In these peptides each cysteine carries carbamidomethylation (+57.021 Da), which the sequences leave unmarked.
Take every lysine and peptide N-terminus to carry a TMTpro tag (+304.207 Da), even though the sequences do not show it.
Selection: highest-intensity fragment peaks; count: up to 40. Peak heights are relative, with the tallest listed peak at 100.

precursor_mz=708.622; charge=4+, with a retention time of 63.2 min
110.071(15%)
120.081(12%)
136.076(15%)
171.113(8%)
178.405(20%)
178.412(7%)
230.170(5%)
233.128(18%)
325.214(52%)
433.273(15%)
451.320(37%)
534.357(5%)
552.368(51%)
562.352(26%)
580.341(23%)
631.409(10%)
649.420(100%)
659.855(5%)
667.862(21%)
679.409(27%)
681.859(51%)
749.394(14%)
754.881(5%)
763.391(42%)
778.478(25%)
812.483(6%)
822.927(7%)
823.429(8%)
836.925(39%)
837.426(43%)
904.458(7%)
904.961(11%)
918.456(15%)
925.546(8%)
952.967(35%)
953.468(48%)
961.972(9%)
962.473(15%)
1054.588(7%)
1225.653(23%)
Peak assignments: {"y1": 451.320, "y2": 552.368, "y3": 649.420, "y3++": 325.214, "y4": 812.483, "b1": 433.273, "b2": 580.341, "b3": 679.409, "b4": 778.478, "b5": 925.546, "b6": 1054.588, "b8": 1225.653, "b9++": 681.859, "b10++": 763.391, "b11++": 836.925, "b12++": 918.456, "b13++": 961.972, "y2-H2O": 534.357, "y3-H2O": 631.409, "b10-NH3++": 754.881, "b13-H2O++": 952.967, "b13-NH3++": 953.468, "Imm-H": 110.071, "Imm-F": 120.081, "Imm-Y": 136.076, "b11++ isotope": 837.426, "b13++ isotope": 962.473}
Sequence: QFVVFEGNHYFYSPYPTK
ID confidence: 0.99
Runners-up: none
Theoretical neutral mass: 2830.4616 Da
Share of listed intensity explained: 82%
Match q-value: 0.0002
Protein match: Dolichyl-diphosphooligosaccharide--protein glycosyltransferase subunit 1 (RPN1, P04843)
Organism: Homo sapiens
Neutral mass: 2830.459 Da
Order taken from the database: G7-N8

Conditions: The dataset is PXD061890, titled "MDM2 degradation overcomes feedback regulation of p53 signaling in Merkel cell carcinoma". The sample was obtained from Homo sapiens. Protein cleavage by trypsin. Instrument and fragmentation method: Orbitrap Fusion Lumos, HCD.